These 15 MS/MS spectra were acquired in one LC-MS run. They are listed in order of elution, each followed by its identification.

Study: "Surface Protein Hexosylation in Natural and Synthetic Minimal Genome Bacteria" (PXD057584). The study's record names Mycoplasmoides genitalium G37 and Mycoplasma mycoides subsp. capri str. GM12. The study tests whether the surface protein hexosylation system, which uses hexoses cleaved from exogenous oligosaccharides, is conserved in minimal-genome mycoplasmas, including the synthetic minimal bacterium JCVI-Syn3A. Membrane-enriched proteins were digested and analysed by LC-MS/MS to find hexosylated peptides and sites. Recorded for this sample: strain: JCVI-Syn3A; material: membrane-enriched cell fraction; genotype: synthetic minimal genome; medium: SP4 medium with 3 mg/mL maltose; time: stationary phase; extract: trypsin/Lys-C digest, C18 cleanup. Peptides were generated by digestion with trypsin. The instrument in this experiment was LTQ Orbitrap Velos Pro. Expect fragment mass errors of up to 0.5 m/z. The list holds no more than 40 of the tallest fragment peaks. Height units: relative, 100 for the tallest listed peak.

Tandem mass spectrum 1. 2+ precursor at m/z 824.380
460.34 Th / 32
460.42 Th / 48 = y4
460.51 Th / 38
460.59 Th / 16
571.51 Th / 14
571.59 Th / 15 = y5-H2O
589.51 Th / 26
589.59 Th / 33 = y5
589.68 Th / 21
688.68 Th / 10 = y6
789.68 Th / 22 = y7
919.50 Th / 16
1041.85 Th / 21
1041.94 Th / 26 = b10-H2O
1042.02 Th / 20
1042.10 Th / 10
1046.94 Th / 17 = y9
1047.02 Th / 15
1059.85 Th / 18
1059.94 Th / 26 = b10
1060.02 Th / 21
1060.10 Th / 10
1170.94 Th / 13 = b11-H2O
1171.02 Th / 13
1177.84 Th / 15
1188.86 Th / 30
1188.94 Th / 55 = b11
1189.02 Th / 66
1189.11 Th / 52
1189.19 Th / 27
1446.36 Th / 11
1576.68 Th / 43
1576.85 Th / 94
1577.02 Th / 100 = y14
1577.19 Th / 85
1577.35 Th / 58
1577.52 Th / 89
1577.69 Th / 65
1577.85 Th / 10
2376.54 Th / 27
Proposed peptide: AMQAAEQETVEPDTK
Probability correct: 0.90
Protein: Large ribosomal subunit protein uL29 (rpmC, A0AAE2JTR1)
Protein positions: 120-134
Precursor neutral mass: 1646.745 Da
Residues the ladder does not order: M2-E6, Q7-E8, P12-K15

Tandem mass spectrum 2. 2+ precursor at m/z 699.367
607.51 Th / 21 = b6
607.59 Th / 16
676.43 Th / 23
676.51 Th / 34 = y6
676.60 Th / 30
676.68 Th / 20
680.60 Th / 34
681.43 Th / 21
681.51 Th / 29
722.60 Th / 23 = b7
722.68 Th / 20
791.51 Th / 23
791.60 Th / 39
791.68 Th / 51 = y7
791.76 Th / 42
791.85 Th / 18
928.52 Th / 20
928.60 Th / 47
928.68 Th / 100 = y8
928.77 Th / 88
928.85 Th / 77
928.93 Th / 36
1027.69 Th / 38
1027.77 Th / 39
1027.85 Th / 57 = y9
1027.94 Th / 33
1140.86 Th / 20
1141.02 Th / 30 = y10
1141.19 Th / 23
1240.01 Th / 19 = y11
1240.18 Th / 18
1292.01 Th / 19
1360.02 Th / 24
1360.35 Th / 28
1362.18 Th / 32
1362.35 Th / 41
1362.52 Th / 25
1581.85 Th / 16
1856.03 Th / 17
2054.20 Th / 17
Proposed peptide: ASVIVHDGETIEK
Probability correct: 0.90
Protein: Small ribosomal subunit protein bS21 (rpsU, A0AAE2JSU8)
Protein positions: 2-14
Precursor neutral mass: 1396.719 Da
Residues the ladder does not order: A1-S2, G8-K13

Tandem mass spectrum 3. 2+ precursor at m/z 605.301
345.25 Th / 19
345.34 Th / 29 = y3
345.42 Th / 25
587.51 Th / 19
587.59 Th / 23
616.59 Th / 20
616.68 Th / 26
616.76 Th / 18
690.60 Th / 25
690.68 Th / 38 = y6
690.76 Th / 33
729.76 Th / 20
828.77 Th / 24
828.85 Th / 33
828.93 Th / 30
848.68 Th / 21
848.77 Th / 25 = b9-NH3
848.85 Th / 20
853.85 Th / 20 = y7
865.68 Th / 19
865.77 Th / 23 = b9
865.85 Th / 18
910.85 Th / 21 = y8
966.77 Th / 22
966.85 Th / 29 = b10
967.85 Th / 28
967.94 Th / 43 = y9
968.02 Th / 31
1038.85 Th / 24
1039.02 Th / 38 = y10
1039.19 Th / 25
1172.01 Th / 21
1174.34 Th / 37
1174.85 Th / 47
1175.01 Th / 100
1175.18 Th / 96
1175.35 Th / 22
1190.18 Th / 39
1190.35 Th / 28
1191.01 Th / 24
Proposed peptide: GNAGGYTIMTPK
Probability correct: 0.90
Protein: ATP-dependent zinc metalloprotease FtsH (ftsH, A0AAE2EIY8)
Protein positions: 456-467
Precursor neutral mass: 1208.587 Da
Residues the ladder does not order: G1-N2, T7-M9, P11-K12

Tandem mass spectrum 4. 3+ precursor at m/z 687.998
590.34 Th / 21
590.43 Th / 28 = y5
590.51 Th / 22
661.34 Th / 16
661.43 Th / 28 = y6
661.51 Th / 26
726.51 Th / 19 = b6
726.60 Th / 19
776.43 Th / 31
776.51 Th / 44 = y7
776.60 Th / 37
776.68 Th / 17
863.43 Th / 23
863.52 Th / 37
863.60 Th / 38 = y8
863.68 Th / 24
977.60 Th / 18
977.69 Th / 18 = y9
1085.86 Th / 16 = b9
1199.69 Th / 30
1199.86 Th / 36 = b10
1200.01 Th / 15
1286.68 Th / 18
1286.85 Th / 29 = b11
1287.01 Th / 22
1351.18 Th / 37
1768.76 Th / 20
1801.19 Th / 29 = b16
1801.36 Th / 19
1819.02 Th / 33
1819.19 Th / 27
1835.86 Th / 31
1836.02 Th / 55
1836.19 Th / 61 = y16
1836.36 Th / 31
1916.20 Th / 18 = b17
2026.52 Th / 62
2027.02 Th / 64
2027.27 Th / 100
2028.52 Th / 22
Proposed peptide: IIKEELDDENSDASQLDK
Probability correct: 0.99
Protein: Lon protease (lon, Q6MTF4)
Protein positions: 256-273
Precursor neutral mass: 2060.972 Da
Residues the ladder does not order: K3-L6, D7-E9, S14-L16

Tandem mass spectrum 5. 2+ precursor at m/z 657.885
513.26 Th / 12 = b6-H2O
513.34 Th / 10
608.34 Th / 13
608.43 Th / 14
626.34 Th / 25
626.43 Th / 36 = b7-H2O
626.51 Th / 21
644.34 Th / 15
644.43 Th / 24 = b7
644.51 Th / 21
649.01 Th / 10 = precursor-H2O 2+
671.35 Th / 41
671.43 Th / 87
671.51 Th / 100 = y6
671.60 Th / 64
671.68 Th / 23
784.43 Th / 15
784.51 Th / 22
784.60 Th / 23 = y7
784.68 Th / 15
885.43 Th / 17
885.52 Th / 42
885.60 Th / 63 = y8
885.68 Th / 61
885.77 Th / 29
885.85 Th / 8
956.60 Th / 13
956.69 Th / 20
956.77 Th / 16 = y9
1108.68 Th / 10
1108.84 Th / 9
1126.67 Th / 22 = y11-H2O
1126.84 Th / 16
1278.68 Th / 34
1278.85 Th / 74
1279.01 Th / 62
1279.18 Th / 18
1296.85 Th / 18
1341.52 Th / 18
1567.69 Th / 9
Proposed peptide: IGSTATLPQSVIK
Probability correct: 0.90
Protein: Probable cytosol aminopeptidase (TS59_0188, A0AAE2EHA6)
Protein positions: 282-294
Precursor neutral mass: 1313.755 Da
Residues the ladder does not order: I1-T4, P8-K13

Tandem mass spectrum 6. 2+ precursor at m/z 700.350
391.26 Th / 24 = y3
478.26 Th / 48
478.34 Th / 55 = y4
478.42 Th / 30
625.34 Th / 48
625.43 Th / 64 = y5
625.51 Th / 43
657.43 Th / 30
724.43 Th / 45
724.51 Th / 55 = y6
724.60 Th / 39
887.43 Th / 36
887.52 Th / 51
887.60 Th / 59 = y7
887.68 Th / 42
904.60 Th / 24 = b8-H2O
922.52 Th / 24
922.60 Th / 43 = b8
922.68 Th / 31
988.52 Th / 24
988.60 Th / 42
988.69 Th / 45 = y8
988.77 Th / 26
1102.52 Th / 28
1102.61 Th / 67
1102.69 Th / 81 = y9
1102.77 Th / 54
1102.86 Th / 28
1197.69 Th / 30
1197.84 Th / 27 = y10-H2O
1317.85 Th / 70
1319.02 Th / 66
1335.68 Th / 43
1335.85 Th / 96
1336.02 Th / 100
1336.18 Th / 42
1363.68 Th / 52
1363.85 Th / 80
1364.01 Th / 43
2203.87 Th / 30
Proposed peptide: SPINTYVFSPM(+15.99)K
Probability correct: 0.90
Protein: Cell division protein SepF (TS59_0644, A0AAE2JSR6)
Protein positions: 67-78
Precursor neutral mass: 1398.685 Da
Residues the ladder does not order: S1-I3, P10-K12

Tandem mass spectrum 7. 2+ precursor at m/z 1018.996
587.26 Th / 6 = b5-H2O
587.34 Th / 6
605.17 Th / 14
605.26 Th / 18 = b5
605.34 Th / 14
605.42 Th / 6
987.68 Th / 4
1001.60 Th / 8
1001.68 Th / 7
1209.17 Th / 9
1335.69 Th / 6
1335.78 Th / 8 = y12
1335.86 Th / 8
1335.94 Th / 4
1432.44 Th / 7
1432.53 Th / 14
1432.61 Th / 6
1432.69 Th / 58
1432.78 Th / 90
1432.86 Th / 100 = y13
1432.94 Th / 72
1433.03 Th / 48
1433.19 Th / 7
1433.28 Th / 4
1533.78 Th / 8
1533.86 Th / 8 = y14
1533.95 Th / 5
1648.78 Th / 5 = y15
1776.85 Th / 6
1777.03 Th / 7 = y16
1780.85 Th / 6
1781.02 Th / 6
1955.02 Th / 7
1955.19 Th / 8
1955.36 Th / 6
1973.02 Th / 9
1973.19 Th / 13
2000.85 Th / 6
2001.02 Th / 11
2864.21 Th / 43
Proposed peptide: M(+15.99)LQDTPPNIATSEYLAEK
Probability correct: 0.90
Protein: Probable cytosol aminopeptidase (TS59_0267, A0AAE2JT53)
Protein positions: 9-26
Precursor neutral mass: 2035.977 Da
Residues the ladder does not order: M1-L2, P7-K18

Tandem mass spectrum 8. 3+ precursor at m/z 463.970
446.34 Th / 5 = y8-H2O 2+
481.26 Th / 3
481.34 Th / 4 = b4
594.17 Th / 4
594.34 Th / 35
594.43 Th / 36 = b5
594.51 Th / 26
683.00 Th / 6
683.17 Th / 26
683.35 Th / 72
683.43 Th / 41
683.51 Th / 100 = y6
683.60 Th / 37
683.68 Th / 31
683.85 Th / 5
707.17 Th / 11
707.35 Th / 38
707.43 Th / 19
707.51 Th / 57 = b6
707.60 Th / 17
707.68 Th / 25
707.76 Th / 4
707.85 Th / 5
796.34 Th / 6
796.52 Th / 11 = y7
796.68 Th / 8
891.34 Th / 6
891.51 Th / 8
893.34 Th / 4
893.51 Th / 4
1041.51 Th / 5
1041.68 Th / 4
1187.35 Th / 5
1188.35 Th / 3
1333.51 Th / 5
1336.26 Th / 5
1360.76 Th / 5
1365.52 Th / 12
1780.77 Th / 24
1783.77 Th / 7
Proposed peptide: RNPLIIPVILNK
Probability correct: 0.90
Protein: Ribonuclease J (rnjA, A0AAE2EID4)
Protein positions: 597-608
Precursor neutral mass: 1388.888 Da
Residues the ladder does not order: R1-L4, P7-K12

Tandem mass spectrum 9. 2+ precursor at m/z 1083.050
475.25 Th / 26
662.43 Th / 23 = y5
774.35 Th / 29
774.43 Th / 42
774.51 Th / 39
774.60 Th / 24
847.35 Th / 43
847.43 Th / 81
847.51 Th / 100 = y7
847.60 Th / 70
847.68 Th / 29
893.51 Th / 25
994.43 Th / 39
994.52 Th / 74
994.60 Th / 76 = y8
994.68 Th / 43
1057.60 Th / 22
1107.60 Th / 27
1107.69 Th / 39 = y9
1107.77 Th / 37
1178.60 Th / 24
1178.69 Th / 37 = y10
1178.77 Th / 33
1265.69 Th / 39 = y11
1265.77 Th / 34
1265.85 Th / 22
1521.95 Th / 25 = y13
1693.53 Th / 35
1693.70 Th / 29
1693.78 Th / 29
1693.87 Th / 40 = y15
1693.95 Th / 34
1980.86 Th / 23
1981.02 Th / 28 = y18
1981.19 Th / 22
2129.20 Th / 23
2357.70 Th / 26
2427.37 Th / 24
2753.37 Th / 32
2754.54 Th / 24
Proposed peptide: IASSIGDQQSALFGQLC(+57.02)LEK
Probability correct: 0.90
Protein: Glycerol kinase (glpK, Q6MTY7)
Protein positions: 243-262
Precursor neutral mass: 2164.085 Da
Residues the ladder does not order: I1-A2, S3-I5, G6-D7, G14-Q15, L16-K20

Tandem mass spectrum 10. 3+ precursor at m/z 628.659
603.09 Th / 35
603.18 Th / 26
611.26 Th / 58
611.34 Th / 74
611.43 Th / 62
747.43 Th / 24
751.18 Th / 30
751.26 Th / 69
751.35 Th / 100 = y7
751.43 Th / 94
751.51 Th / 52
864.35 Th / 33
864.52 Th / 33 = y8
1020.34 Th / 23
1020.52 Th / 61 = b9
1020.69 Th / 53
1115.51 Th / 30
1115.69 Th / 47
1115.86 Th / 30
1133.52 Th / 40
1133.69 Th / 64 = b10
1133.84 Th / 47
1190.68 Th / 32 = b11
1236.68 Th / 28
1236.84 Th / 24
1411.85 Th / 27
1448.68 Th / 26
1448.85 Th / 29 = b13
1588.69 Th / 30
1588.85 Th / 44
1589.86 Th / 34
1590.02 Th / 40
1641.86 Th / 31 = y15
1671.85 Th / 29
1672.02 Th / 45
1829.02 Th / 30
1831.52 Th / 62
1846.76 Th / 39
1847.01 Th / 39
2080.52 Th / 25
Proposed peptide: EILNHTLAQIGEEFGGR
Probability correct: 0.90
Protein: Chromosomal replication initiator protein DnaA (dnaA, Q6MUM7)
Protein positions: 398-414
Precursor neutral mass: 1882.955 Da
Residues the ladder does not order: E1-I2, L3-Q9, F14-R17

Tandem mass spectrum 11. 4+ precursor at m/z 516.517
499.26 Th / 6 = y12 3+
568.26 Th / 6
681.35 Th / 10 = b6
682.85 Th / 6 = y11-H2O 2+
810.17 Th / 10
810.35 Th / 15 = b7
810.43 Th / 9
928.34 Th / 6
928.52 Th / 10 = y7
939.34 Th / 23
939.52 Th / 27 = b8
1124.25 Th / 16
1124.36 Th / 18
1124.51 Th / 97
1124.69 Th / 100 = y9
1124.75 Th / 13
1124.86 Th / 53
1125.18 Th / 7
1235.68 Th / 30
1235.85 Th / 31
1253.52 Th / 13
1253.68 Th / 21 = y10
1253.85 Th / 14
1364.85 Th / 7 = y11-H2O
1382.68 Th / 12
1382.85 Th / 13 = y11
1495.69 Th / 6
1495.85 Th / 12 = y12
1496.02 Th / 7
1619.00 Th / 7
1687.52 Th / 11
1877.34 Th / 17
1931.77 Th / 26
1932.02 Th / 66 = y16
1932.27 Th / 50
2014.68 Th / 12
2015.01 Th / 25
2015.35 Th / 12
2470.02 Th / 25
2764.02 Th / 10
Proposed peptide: MGHIELEEPVTHIWMLK
Probability correct: 0.90
Protein: DNA-directed RNA polymerase subunit beta' (rpoC, Q6MRX5)
Protein positions: 94-110
Precursor neutral mass: 2062.039 Da
Residues the ladder does not order: G2-E5, P9-V10, T11-K17

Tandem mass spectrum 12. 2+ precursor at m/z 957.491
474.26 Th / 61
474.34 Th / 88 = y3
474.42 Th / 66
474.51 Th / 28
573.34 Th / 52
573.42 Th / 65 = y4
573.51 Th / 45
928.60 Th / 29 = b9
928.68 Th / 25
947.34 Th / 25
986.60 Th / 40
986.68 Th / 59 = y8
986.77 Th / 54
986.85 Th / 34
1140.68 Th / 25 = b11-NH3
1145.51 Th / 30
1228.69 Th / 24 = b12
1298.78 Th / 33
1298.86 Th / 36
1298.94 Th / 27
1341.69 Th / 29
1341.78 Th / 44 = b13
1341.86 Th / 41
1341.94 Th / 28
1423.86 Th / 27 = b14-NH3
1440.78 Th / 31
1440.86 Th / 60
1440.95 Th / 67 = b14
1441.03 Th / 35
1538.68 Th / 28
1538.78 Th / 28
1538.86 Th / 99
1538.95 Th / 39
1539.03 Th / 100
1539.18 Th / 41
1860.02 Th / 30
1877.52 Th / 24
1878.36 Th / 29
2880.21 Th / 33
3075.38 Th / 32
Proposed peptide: ALEASDNNIDNAIVWLR
Probability correct: 0.90
Protein: Elongation factor Ts (tsf, P61335)
Protein positions: 25-41
Precursor neutral mass: 1912.967 Da
Residues the ladder does not order: A1-I9, D10-A12, W15-R17

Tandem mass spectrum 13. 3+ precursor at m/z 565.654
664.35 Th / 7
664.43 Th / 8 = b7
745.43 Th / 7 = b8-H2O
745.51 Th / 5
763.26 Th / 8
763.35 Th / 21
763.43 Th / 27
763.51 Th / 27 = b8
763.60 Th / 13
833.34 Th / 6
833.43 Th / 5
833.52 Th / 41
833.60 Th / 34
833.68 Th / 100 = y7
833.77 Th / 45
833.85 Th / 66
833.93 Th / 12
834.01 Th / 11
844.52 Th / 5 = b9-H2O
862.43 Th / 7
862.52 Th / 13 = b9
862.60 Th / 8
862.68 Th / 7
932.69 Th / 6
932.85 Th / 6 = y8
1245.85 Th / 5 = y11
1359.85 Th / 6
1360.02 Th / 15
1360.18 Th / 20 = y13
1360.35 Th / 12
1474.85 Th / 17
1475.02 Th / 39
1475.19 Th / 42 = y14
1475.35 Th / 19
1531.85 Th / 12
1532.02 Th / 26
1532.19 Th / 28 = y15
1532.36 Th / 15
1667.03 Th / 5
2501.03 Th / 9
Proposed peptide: YGDGGVDVVPIIHLLK
Probability correct: 0.90
Protein: NH(3)-dependent NAD(+) synthetase (nadE, A0AAE2EI60)
Protein positions: 149-164
Precursor neutral mass: 1693.940 Da
Residues the ladder does not order: V6-D7, P10-K16

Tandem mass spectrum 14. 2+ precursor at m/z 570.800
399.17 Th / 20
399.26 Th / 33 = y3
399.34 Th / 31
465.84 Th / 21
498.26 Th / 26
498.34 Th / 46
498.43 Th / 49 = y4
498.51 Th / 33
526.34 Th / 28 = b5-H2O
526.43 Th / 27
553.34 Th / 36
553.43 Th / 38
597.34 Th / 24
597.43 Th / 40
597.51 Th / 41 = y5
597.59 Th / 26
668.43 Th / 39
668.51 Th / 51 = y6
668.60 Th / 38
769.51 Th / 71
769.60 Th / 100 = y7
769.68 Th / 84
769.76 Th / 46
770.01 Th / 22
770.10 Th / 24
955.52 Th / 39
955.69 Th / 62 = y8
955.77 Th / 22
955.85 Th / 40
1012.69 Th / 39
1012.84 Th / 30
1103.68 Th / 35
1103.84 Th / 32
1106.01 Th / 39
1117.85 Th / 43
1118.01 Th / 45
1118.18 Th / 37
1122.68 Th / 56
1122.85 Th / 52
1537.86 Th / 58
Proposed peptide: ANWTAVVSHR
Probability correct: 0.90
Protein: Enolase (eno, Q7NAY0)
Protein positions: 384-393
Precursor neutral mass: 1139.585 Da
Residues the ladder does not order: A1-N2, S8-R10

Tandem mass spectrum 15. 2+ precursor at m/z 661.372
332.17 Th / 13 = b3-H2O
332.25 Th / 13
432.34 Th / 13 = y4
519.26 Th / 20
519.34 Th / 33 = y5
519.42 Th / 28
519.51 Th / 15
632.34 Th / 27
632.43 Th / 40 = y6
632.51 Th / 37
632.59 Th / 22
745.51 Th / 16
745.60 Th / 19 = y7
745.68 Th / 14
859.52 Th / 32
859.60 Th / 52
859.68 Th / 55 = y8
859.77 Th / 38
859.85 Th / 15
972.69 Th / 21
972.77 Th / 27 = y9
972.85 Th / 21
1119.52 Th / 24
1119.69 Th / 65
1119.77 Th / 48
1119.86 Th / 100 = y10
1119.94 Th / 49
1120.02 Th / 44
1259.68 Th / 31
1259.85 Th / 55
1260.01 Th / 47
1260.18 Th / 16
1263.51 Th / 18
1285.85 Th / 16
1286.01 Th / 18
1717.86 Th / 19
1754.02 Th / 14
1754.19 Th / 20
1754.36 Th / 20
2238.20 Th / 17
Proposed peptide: TTFLNIISGLDK
Probability correct: 0.90
Protein: ABC transporter domain-containing protein (TS59_0030, A0AAE2EIN9)
Protein positions: 155-166
Precursor neutral mass: 1320.729 Da
Residues the ladder does not order: G9-K12